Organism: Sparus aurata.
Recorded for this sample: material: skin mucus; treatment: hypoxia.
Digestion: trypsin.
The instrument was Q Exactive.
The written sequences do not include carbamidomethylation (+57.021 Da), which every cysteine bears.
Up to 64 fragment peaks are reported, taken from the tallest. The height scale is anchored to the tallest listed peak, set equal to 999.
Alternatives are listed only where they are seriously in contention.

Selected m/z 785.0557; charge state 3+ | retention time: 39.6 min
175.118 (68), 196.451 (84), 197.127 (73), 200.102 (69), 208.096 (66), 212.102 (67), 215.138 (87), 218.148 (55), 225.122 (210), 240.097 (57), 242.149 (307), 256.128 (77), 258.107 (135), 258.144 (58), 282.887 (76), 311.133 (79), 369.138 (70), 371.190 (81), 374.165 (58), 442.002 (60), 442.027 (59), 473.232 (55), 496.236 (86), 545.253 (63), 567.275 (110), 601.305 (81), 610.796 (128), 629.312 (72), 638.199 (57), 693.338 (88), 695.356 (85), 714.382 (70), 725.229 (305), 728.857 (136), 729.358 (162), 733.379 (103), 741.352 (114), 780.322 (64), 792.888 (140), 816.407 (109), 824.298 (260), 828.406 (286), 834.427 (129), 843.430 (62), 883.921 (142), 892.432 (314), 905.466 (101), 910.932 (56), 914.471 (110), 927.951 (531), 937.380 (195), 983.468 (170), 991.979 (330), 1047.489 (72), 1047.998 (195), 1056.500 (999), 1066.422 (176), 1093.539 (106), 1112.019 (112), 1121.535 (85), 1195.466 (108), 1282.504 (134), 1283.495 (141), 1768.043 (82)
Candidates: {"LQEQAQAQAQREEELGSQGPR": "near certain, 99%"}
Modified residues: none
Chemical formula: C95H157N33O37
Explained intensity: 54%
Cleavages seen: 13 of 20
Protein match: Sperm antigen with calponin homology and coiled-coil domains 1 (SPECC1, A0A671YGS5)
Protein positions: 434-454
Organism: Sparus aurata
Neutral mass: 2352.145 Da
Residues whose order the peaks leave open: L1-Q2, R11-E13, G16-P20
Fragment matches:
175.12	y1
601.31	y6
714.38	y7
843.43	y8
629.31	y11^2
693.34	y12^2
728.86	y13^2
792.89	y14^2
828.41	y15^2
892.43	y16^2
927.95	y17^2
991.98	y18^2
1056.50	y19^2
242.15	b2
371.19	b3
883.92	y16-NH3^2
983.47	y18-NH3^2
1047.49	y19-H2O^2
1112.02	y20-NH3^2
225.12	b2-NH3
200.10	internal QA
240.10	internal QE-H2O
258.11	internal QE
258.14	internal LGS
729.36	y13^2+i